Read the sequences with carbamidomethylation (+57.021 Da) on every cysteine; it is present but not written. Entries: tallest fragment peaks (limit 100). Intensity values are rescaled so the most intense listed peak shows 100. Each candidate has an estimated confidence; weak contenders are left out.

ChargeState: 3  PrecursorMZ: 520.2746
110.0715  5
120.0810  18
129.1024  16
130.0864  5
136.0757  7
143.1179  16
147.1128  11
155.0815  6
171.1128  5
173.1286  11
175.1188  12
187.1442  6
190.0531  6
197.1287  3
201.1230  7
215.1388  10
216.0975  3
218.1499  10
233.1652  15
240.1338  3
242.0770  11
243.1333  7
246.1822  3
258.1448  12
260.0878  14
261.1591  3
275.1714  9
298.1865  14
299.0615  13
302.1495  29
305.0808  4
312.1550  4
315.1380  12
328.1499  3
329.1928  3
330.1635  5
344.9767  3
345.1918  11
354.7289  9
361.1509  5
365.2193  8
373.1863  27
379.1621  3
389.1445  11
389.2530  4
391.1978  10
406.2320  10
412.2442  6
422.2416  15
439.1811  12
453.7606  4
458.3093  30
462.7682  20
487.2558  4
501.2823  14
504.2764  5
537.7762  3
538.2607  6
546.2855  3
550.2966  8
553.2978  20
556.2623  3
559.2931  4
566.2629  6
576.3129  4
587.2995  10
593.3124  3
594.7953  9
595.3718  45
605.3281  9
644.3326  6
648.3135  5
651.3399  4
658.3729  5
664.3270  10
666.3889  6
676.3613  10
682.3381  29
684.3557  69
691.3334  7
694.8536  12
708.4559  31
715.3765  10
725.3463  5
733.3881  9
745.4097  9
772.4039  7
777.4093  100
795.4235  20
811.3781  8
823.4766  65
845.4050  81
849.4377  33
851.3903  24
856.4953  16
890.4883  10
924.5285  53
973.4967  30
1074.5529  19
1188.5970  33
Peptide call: GLTVNTKYEFSTAK - 99%
Molecular formula: C70H111N17O23 | Bond coverage: 11 of 13 | Protein: Uncharacterized protein (PPAR00522_LOCUS17673, A0A7S0VB51) | Location: 74-87 | Observed mass: 1557.802 Da | Residues the ladder does not order: G1-L2, S11-T12
Fragment matches:
845.4050 y7
1188.5970 y10
973.4967 y8
682.3381 y6
553.2978 y5
1074.5529 y9
120.0810 immonium F
143.1179 a2
129.1024 y1-H2O
694.8536 y12(2+)
147.1128 y1
218.1499 y2
664.3270 y6-H2O
406.2320 y4
594.7953 y10(2+)
136.0757 immonium Y
201.1230 y2-NH3
644.3326 y11(2+)
130.0864 y1-NH3
171.1128 b2
487.2558 y8(2+)
537.7762 y9(2+)

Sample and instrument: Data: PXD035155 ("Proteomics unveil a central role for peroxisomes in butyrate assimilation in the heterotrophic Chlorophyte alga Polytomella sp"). The sample was obtained from Polytomella sp. SAG 198.80. Recorded for this sample: strain: SAG 198.80; material: cells; medium: HBP medium with butyrate (1 gC/L); time: exponential growth phase. The proteins were cleaved with trypsin. The mass spectrometer used for acquisition was Q Exactive HF.